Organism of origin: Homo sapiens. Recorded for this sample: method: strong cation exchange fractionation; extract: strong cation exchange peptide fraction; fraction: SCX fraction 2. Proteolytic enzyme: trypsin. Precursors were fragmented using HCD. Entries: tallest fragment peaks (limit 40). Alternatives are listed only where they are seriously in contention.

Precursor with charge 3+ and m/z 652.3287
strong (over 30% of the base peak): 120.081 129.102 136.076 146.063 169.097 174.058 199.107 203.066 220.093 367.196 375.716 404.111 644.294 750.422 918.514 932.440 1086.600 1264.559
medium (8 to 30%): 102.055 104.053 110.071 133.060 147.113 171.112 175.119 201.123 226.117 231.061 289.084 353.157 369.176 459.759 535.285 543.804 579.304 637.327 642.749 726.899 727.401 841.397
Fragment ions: y1 +R 175.119, y8 750.422, y8^2+ 375.716, y10 +PA 918.514, y10^2+ 459.759, y12 +PA 1086.600, y12^2+ 543.804, y16^2+ 726.899, b1 +(+42.01)-M 174.058, b2 +D 289.084, b3 +D 404.111, a1 146.063, int PA 169.097, int PT-CO 171.112, int PT 199.107, int DD-CO 203.066, int DD 231.061, int PAPT 367.196, int PAPTPA 535.285, Imm-M 104.053, y16^2+ isotope 727.401
Proposed peptide: (+42.01)-MDDVPAPTPAPAPPAAAAPR (probable, 90%)
Modified residues: acetylation on the N-terminus
Elemental formula: C86H135N23O27S
Monoisotopic mass: 1953.9618 Da
Observed mass: 1953.964 Da